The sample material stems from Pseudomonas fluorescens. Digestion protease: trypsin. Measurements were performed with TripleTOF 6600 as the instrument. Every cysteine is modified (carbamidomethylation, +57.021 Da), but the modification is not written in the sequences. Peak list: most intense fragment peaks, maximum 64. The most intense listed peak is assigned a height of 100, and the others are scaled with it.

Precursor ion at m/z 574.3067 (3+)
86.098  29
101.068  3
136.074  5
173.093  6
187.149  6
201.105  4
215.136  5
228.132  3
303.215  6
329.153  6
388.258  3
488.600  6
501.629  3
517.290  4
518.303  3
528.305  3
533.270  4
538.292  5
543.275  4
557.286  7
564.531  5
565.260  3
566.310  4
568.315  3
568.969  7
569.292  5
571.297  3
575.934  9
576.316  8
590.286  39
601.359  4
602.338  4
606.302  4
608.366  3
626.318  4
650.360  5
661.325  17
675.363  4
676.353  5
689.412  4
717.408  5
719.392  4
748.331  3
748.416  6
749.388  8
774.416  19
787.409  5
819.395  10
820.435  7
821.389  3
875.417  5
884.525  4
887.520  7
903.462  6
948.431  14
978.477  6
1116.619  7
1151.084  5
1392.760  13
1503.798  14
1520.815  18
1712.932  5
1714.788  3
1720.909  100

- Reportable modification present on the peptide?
  No, there is none to report.

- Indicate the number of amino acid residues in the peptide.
  Residue count: 14.

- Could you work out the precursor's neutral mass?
  Mass (neutral) 1719.898 Da, computed as (m/z − 1.00728) × 3.

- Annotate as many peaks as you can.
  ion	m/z
precursor	1720.909
immonium L/I	86.098
y_6	774.416
y_12	1520.815
y_12-NH3	1503.798
y_11	1392.760
y_9	1116.619
y_7	887.520
a_2	173.093
y_2	303.215
immonium Y	136.074
y_5	717.408

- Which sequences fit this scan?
  AEQYLTQLGLWDKR
Confidence: secure

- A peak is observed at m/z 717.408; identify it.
  The ion at m/z 717.408 is y_5, corresponding to the last 5 residues (LWDKR), charge 1+.

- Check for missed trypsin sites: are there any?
  Count: 1. Location: after K13.

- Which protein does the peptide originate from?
  Putative ABC transporter ATP-binding protein YadG (yadG_2, A0A5E7F0R2), residues 152 to 165 (shared; other genes: 27).

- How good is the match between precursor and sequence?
  Computed m/z 574.3054, giving +2.2 ppm error.